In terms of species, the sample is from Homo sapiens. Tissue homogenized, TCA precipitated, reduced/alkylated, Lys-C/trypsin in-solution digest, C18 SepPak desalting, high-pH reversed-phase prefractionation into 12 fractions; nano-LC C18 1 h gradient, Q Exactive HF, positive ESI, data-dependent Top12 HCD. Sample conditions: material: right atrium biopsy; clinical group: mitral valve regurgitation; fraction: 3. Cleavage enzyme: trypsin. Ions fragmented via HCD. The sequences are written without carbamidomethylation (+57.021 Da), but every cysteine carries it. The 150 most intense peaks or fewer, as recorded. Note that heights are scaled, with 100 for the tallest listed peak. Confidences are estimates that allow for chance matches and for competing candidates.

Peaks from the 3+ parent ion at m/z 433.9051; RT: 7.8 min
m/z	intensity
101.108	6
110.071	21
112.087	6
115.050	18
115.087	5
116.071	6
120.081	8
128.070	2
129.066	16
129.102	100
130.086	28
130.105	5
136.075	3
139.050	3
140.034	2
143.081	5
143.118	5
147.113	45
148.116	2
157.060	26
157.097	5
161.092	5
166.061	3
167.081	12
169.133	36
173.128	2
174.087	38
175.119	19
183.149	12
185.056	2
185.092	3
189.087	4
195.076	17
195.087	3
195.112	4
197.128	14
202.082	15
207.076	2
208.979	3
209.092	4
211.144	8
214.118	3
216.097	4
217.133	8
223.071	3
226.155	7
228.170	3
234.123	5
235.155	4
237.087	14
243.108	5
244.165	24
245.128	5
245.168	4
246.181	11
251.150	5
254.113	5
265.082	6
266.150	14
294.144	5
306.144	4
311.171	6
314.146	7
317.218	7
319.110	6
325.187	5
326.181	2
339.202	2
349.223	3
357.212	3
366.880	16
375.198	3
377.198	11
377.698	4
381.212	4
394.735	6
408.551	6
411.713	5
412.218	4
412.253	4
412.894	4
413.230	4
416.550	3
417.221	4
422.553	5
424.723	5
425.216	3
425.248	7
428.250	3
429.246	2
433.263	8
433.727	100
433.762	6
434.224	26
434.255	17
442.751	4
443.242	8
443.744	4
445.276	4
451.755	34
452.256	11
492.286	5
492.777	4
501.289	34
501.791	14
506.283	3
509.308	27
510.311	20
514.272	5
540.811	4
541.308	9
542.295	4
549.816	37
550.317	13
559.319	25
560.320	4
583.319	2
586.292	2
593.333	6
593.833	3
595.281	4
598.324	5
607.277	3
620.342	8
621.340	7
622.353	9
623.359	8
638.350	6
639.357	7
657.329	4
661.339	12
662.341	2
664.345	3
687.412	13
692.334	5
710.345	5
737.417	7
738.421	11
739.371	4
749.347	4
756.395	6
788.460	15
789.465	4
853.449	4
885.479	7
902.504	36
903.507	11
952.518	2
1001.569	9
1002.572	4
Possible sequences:
- NSPVNTKNQAVK, probability 99%
Precursor error: -0.6 ppm; Explained intensity: 43%; Cleavages seen: 11 of 11; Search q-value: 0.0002; Protein: Actin-related protein 2/3 complex subunit 5-like protein (ARPC5L, Q9BPX5); Protein positions: 63-74; Measured neutral mass: 1298.693 Da
Peak assignments:
101.108 imm(K)
129.102 y1-H2O
130.086 y1-NH3
130.105 y1-H2O iso1
147.113 y1
148.116 y1 iso1
174.087 a2
185.056 b2-NH3
202.082 b2
246.181 y2
311.171 internal-PVN
314.146 internal-NQA
317.218 y3
366.880 y10+++
394.735 y7++
412.218 internal-PVNT
428.250 y4-NH3
442.751 y8-H2O++
443.242 y8-NH3++
443.744 y8-NH3++ iso1
445.276 y4
451.755 y8++
452.256 y8++ iso1
492.286 y9-H2O++
492.777 y9-NH3++
501.289 y9++
501.791 y9++ iso1
540.811 y10-H2O++
541.308 y10-NH3++
542.295 y5-NH3
549.816 y10++
550.317 y10++ iso1
559.319 y5
560.320 y5 iso1
593.333 y11++
593.833 y11++ iso1
595.281 b6-H2O
687.412 y6
788.460 y7
789.465 y7 iso1
885.479 y8-NH3
902.504 y8
903.507 y8 iso1
1001.569 y9
1002.572 y9 iso1
Probably mixed in: KVEPPAPK, 2+, precursor 433.26. Ions: b2 228.170, y2 244.165, b3 357.212, y4 412.253, y5 509.308, b6 622.353, y6 638.350, y7 737.417